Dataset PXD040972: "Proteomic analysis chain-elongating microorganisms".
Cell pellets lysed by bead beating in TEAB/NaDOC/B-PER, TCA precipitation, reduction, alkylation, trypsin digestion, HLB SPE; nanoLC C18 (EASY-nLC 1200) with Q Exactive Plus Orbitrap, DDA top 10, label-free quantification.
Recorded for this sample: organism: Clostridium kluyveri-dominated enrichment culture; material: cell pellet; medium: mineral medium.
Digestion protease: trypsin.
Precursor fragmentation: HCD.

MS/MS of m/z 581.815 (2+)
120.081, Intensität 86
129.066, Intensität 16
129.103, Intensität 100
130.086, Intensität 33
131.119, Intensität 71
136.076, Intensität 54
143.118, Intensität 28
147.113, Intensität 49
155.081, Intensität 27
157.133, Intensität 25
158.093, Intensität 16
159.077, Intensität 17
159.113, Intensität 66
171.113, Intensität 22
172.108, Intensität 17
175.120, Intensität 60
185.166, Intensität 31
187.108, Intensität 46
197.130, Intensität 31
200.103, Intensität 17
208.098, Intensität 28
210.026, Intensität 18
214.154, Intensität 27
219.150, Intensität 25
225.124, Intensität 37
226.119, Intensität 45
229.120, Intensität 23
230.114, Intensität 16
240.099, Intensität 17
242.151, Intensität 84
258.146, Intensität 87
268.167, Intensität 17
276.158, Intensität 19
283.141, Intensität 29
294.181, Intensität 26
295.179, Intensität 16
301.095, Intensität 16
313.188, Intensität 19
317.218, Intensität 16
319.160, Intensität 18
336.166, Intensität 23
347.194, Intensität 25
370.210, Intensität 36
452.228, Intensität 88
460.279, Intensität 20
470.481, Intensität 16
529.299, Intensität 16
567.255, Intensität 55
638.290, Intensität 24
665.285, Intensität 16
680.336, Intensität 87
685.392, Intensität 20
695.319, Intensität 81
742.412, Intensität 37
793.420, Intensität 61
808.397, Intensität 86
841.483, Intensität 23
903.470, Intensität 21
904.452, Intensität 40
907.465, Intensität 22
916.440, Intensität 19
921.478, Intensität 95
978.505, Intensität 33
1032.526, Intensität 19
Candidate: LQQILDYNR (firm, 99%)
PTMs: none; Molecular formula: C51H83N15O16; Monoisotopic mass: 1161.6142 Da; Cleavages seen: 6 of 8
Matched peaks:
- 136.08: imm. Y
- 158.09: y1-17
- 175.12: y1
- 214.15: a2
- 225.12: b2-17
- 242.15: b2
- 370.21: b3
- 452.23: y3
- 567.26: y4
- 680.34: y5
- 793.42: y6
- 903.47: y7-18
- 904.45: y7-17
- 921.48: y7
- 1032.53: y8-17
Looks chimeric with: QAIDGDTAQVGPQIAEK, charge 3, m/z 580.96; its peaks: y1 147.11, b2 200.10, y2 276.16, b3 313.19, y3 347.19, y4 460.28, y6 685.39, y7 742.41, y8 841.48